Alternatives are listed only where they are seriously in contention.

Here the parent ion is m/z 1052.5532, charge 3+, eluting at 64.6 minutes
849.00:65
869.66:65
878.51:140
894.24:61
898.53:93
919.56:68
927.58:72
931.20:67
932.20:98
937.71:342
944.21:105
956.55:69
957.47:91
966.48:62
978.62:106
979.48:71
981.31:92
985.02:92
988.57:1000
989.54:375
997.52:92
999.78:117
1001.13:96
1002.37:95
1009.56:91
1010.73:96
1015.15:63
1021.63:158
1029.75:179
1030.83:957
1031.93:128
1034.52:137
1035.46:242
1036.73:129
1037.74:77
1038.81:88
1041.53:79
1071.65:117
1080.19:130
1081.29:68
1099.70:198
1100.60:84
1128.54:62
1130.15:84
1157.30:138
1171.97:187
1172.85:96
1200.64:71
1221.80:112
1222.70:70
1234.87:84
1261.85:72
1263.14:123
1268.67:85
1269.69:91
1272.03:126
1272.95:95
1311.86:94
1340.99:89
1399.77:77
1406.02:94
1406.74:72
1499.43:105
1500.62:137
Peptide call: FQVTHTVALGTIGESNYHFGVTYVGTK(+229.16)
P(correct): 0.99
Mods: a TMT 6/10/11-plex tag on K27
Backbone bonds with an ion: 10 of 26
From protein: Mitochondrial import receptor subunit TOM40 homolog (Tomm40, Q9QYA2)
Position in protein: 113-139
Species: Mus musculus
What each peak is:
849.00:65 (unknown)
869.66:65 (unknown)
878.51:140 (unknown)
894.24:61 (unknown)
898.53:93 (unknown)
919.56:68 (unknown)
927.58:72 (unknown)
931.20:67 (unknown)
932.20:98 (unknown)
937.71:342 (unknown)
944.21:105 (unknown)
956.55:69 (unknown)
957.47:91 (unknown)
966.48:62 (unknown)
978.62:106 (b18++ or y7-H2O)
979.48:71 (unknown)
981.31:92 (unknown)
985.02:92 (unknown)
988.57:1000 (unknown)
989.54:375 (unknown)
997.52:92 (b9)
999.78:117 (unknown)
1001.13:96 (y16++)
1002.37:95 (unknown)
1009.56:91 (unknown)
1010.73:96 (unknown)
1015.15:63 (unknown)
1021.63:158 (unknown)
1029.75:179 (unknown)
1030.83:957 (unknown)
1031.93:128 (unknown)
1034.52:137 (unknown)
1035.46:242 (unknown)
1036.73:129 (unknown)
1037.74:77 (unknown)
1038.81:88 (unknown)
1041.53:79 (unknown)
1071.65:117 (unknown)
1080.19:130 (y18++)
1081.29:68 (unknown)
1099.70:198 (unknown)
1100.60:84 (unknown)
1128.54:62 (unknown)
1130.15:84 (b21++)
1157.30:138 (unknown)
1171.97:187 (unknown)
1172.85:96 (unknown)
1200.64:71 (y9)
1221.80:112 (y21++)
1222.70:70 (unknown)
1234.87:84 (unknown)
1261.85:72 (unknown)
1263.14:123 (unknown)
1268.67:85 (b12)
1269.69:91 (unknown)
1272.03:126 (y22++)
1272.95:95 (unknown)
1311.86:94 (b24++)
1340.99:89 (y23++)
1399.77:77 (unknown)
1406.02:94 (unknown)
1406.74:72 (unknown)
1499.43:105 (unknown)
1500.62:137 (y11)

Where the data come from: The sample derives from Mus musculus. The protease used was trypsin. These are CID spectra acquired on LTQ Orbitrap Velos. Fragment m/z values are accurate only to about 0.5.